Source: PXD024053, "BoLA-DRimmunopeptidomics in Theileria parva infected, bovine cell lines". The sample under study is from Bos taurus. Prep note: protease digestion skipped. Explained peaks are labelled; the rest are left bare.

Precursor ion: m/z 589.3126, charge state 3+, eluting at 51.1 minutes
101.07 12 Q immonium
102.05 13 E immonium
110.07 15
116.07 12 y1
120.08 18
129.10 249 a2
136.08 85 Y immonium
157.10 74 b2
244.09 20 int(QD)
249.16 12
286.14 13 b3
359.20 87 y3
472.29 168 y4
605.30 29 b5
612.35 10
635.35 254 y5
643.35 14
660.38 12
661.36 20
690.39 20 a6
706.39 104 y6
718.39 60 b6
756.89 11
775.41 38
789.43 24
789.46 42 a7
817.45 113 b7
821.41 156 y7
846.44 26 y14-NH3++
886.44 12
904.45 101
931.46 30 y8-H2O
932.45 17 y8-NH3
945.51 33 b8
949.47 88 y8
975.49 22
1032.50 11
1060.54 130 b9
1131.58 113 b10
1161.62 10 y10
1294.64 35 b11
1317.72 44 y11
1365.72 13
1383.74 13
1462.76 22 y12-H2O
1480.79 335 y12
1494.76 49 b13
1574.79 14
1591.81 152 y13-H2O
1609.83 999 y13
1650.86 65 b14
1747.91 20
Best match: GVEYRLVQDAYLSRP (99%)
Molecular formula: C79H124N22O24
Error: +0.0 ppm
Explained intensity: 91%
Backbone bonds with an ion: 13 of 14
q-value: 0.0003
Source protein: Plexin-A1 (PLXNA1, E1BFR4)
Location: 339-353
Stretches of unproven order: G1-V2